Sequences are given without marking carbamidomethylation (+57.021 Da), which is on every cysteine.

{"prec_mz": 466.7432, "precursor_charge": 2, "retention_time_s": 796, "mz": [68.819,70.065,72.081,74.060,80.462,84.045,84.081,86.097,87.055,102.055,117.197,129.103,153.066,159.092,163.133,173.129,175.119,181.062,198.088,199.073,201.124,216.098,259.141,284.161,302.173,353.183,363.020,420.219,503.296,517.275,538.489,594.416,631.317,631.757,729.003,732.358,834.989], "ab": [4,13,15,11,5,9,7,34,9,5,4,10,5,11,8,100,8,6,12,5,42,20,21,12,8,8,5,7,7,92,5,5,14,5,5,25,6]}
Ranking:
1. SLTNPSSAR (very high, 99%)
Elemental formula: C37H65N13O15 | Theoretical neutral mass: 931.4723 Da | Precursor error: -0.5 ppm | Cleavages seen: 5 of 8 | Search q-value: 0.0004 | Neutral mass: 931.472 Da | Order not shown by the fragments: S1-L2, S6-A8
Labelled peaks: 70.065 (immonium P), 74.060 (immonium T), 86.097 (immonium L/I), 87.055 (immonium N), 173.129 (a(2)), 175.119 (y(1)), 198.088 (internal TN-H2O), 201.124 (b(2)), 216.098 (internal TN), 259.141 (y(5)++), 284.161 (b(3)-H2O), 302.173 (b(3)), 420.219 (y(4)), 517.275 (y(5)), 631.317 (y(6)), 732.358 (y(7))

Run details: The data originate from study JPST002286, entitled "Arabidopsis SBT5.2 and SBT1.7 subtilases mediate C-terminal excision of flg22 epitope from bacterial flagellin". Experimental condition: organism: Arabidopsis thaliana; strain: Columbia; material: submerged culture medium; genotype: wild type; medium: B5 liquid medium with 1% sucrose; extract: Lys-C/trypsin digest. Digestion: trypsin. Which instrument and fragmentation? Q Exactive and HCD.